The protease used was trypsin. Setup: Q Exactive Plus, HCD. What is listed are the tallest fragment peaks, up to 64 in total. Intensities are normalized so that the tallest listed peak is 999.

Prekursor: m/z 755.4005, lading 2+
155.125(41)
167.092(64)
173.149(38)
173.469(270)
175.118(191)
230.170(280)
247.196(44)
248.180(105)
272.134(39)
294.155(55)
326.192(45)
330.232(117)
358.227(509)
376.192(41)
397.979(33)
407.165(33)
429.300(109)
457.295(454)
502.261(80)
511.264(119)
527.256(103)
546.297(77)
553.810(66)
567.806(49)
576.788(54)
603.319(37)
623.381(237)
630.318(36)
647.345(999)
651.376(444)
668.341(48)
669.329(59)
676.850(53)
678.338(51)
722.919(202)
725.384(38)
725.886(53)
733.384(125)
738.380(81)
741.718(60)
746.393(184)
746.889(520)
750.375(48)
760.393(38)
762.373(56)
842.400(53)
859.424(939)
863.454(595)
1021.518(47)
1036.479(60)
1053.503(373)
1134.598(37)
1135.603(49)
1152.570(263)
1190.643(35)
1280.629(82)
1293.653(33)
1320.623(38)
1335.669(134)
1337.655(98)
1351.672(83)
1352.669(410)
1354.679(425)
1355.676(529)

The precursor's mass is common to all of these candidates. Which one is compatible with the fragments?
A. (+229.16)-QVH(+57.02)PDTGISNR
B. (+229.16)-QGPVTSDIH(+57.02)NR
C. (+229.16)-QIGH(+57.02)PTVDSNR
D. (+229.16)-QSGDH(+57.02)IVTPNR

Answer: A ((+229.16)-QVH(+57.02)PDTGISNR).

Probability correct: 90%
What each peak is: 175.118: y1, 230.170: intact tag, 272.134: y2-NH3, 294.155: int(VH(+57.02)), 330.232: a1, 358.227: b1, 376.192: y3, 407.165: int(H(+57.02)PD), 429.300: a2, 457.295: b2, 502.261: b7-H2O²⁺, 511.264: b7²⁺, 527.256: y9²⁺, 546.297: y5, 567.806: b8²⁺, 576.788: y10²⁺, 623.381: a3, 630.318: y6-NH3, 647.345: y6, 651.376: b3, 668.341: b10²⁺, 746.393: parent-H2O²⁺, 746.889: parent-NH3²⁺, 762.373: y7, 842.400: y8-NH3, 859.424: y8, 863.454: b5, 1021.518: b7, 1036.479: y9-NH3, 1053.503: y9, 1134.598: b8, 1135.603: b8+i, 1152.570: y10, 1335.669: b10